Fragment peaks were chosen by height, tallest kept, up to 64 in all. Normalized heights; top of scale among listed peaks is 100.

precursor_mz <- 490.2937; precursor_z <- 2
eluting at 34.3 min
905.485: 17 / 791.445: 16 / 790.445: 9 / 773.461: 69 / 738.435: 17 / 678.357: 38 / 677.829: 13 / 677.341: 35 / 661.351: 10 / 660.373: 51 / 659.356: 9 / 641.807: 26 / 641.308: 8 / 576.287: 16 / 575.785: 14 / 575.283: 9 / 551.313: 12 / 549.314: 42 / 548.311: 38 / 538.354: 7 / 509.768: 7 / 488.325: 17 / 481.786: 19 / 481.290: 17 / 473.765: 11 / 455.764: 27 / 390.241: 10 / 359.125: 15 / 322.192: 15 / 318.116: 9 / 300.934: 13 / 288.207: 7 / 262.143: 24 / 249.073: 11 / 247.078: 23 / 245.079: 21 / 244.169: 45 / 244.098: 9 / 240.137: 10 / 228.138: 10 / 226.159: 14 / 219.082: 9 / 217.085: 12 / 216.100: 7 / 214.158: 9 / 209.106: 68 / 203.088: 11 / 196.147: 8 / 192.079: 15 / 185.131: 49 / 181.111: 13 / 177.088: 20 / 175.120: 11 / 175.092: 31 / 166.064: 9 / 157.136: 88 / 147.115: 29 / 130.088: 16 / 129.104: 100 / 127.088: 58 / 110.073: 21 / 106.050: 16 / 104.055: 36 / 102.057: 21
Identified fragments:
110.073,imm(H)
738.435,y6
481.290,p-H2O^2
175.120,y1
214.158,a2
538.354,y4
288.207,y2
Likeliest peptide: QIAEHILR [0.90]
PTMs: none
Chemical formula: C43H74N14O12
Monoisotopic mass: 978.5611 Da
Mass error: +12.0 ppm
Matched intensity: 6%
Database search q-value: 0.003
Measured neutral mass: 978.573 Da
Residues the ladder does not order: Q1-I2, A3-E4, H5-I6

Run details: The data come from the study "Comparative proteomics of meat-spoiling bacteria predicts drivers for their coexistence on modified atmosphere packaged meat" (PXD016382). Recorded for this sample: material: bacterial cells; medium: meat simulation medium; time: exponential growth phase. Digestion enzyme: trypsin. MS2 spectra: HCD, acquired on Q Exactive HF-X.